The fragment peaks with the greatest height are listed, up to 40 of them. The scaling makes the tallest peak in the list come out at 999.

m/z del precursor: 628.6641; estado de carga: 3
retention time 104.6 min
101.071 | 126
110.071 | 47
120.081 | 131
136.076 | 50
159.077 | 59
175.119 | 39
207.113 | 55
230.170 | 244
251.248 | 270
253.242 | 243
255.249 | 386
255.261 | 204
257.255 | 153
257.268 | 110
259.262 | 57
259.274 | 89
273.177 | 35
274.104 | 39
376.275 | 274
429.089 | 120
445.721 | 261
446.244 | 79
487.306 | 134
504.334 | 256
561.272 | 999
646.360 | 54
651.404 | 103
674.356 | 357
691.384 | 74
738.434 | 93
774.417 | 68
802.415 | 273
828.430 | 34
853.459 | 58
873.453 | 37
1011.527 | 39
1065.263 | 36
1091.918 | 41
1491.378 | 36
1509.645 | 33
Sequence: (tmt)-TDDLQASADSFQK(tmt) (prob. 0.99)
Modifications: a TMT 6/10/11-plex tag on the N-terminus and a TMT 6/10/11-plex tag on K13 | Chemical formula: C75[13C]8H132N18[15N]2O29 | Theoretical neutral mass: 1882.9678 Da | Precursor mass error: +1.4 ppm | Bond coverage: 10 of 12 | Protein match: Si:ch73-234b20.5 (A0A3Q2DD21) | Protein positions: 52-64 | Protein's organism: Cyprinodon variegatus
Fragment ions: {"b3+": 561.272, "b4+": 674.356, "y1+": 376.275, "b5+": 802.415, "y2+": 504.334, "tag ion": 230.170, "y2-NH3+": 487.306, "imm F": 120.081, "imm Q": 101.071, "y3+": 651.404, "y4+": 738.434, "b2+": 446.244, "a5+": 774.417, "internal AS": 159.077, "y5+": 853.459, "a4+": 646.360, "y7+": 1011.527, "internal SAD": 274.104, "b6+": 873.453}

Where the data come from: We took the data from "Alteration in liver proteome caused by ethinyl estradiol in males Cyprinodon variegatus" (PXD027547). Organism: Cyprinodon variegatus. Sample details: run type: fraction series; material: liver; sex: male; TMT mix: 5 ethinyl estradiol 100 ng/L pools and 5 solvent control (DMSO) pools; time: 7 days exposure. The protease here was trypsin. Note that the instrument was LTQ Orbitrap Elite.